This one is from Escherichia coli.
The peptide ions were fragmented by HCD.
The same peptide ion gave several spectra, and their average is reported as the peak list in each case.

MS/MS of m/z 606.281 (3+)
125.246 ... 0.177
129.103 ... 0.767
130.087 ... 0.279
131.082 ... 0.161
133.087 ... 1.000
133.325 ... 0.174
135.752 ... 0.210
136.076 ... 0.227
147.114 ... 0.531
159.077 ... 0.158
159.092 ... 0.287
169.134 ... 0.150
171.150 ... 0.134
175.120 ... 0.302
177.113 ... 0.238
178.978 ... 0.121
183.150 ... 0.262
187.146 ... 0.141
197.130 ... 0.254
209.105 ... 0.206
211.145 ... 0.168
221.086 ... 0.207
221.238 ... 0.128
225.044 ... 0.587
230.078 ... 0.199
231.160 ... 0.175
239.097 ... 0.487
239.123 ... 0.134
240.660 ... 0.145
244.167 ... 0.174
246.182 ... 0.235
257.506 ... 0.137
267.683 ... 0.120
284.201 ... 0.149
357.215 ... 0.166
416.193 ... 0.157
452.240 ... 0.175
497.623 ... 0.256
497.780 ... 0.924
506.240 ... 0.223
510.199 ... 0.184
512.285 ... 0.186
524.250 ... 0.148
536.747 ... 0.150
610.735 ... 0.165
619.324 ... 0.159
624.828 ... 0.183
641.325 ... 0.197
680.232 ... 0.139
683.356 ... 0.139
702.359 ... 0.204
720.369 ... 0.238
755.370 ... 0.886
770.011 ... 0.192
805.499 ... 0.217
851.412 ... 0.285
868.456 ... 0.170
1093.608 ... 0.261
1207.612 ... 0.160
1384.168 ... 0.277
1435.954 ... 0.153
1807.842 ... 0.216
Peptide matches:
1) SAEHVLT(+79.97)MLNEHEVK [strong]
2) S(+79.97)AEHVLTMLNEHEVK [very weak]
Too few site-determining ions to place the modification firmly.
Modified residues: phosphorylation on T7
Share of listed intensity explained: 32%
Protein: Glutamine synthetase (glnA, P0A9C5)
Location: 2-16
Ions assigned (best match):
- 129.103: y1-H2O
- 130.087: y1-NH3
- 131.082: a2
- 147.114: y1
- 159.077: b2
- 246.182: y2
- 357.215: y3-H2O
- 506.240: b5-H2O
- 510.199: internal NEHE
- 512.285: y4
- 524.250: b5
- 619.324: b6-H2O
- 641.325: y5
- 720.369: b7-H3PO4
- 755.370: y6
- 851.412: b8-H3PO4
- 868.456: y7